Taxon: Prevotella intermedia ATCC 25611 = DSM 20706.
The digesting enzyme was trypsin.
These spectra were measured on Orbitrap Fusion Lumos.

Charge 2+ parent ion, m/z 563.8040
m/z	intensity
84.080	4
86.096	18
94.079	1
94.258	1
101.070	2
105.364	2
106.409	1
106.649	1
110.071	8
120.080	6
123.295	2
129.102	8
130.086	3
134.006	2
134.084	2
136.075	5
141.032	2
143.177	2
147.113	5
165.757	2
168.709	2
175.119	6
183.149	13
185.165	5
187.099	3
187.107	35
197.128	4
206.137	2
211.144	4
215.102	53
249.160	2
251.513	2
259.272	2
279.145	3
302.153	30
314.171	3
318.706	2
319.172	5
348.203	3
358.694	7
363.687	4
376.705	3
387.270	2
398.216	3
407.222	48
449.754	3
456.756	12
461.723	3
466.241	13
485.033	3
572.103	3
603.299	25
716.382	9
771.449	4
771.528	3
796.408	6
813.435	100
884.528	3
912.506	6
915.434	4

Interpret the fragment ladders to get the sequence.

The precursor has m/z 563.8040 and charge 2+, which gives a neutral mass of 1125.593 Da.

Starting from water plus a proton (19.018), the y series reads from the C-terminus:
y1 175.119: +156.101 = R
y3 319.172: +144.053 = a gap that fits G + S (order open)
y4 466.241: +147.069 = F
y5 603.299: +137.058 = H
y6 716.382: +113.083 = L/I
y7 813.435: +97.053 = P
y8 912.506: +99.071 = V
Last y ion to MH+: 214.09 = a gap that fits D + V (order open)

b ladder, read from the N-terminal end, beginning with a proton (1.007):
b2 215.102: +214.095 = a gap that fits D + V (order open)
b3 314.171: +99.069 = V

Sequence with mass gaps: [214.095]VPLHF[144.053]R. L is written for L/I.

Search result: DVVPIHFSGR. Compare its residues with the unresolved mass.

214.095 = DV (calculated 214.095)
144.053 = SG (calculated 144.053)
Total: 1125.593 Da calculated, 1125.593 Da from the precursor.

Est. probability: 99%
Fragment assignments:
imm L/I	86.096
imm H	110.071
imm F	120.080
y1+	175.119
int. PI-CO	183.149
a2+	187.107
int. VP	197.128
int. PI	211.144
b2+	215.102
y5++	302.153
b3+	314.171
y3+	319.172
int. PIH	348.203
y6++	358.694
y7-H2O++	398.216
y7++	407.222
y8++	456.756
y4+	466.241
y5+	603.299
y6+	716.382
y7-NH3+	796.408
y7+	813.435
y8+	912.506